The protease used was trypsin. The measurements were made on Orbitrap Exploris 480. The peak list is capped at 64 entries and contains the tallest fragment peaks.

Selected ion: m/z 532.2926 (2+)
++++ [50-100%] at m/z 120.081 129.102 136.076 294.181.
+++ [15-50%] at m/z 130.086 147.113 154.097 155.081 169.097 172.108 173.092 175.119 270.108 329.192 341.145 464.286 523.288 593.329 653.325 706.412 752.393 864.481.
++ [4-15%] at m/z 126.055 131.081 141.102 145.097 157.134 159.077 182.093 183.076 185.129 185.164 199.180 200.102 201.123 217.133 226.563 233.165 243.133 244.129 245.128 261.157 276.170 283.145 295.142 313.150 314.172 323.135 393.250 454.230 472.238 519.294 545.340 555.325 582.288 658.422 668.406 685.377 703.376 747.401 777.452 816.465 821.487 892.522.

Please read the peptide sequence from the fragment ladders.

Precursor m/z 532.2926 at 2+ works out to 1062.571 Da neutral mass.

y-ion ladder, read starting at the C-terminus, from H2O plus a proton (19.018):
y1 147.113: +128.095 = K
y2 294.181: +147.068 = F
y3 393.250: +99.069 = V
y4 464.286: +71.036 = A
y5 593.329: +129.043 = E
y6 706.412: +113.083 = L/I
y7 777.452: +71.040 = A
y8 864.481: +87.029 = S
Gap from the last y ion to MH+: 199.10 = tentatively A + Q, order unknown

Combined: [gap 199.10]SALEAVFK. These steps give only the mass of each gap. L stands for leucine or isoleucine, which have the same mass.

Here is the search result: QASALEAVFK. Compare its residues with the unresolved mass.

199.10 Da is QA, whose residues add up to 199.096.
Total: 1062.571 Da calculated, 1062.571 Da from the precursor.

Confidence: near certain
Fragment matches: 147.11 (y(1)), 294.18 (y(2)), 393.25 (y(3)), 464.29 (y(4)), 593.33 (y(5)), 706.41 (y(6)), 777.45 (y(7)), 864.48 (y(8)), 200.10 (b(2)), 129.10 (y(1)-H2O), 130.09 (y(1)-NH3), 276.17 (y(2)-H2O), 182.09 (b(2)-H2O), 183.08 (b(2)-NH3), 270.11 (b(3)-NH3), 341.15 (b(4)-NH3), 454.23 (b(5)-NH3), 582.29 (b(6)-H2O), 653.33 (b(7)-H2O), 752.39 (b(8)-H2O), 172.11 (a(2)), 523.29 (precursor-H2O²⁺), 131.08 (int(AS-CO)), 157.13 (int(AL-CO)), 159.08 (int(AS)), 185.13 (int(AL)), 243.13 (int(LE)), 314.17 (int(ALE)), 120.08 (immonium F)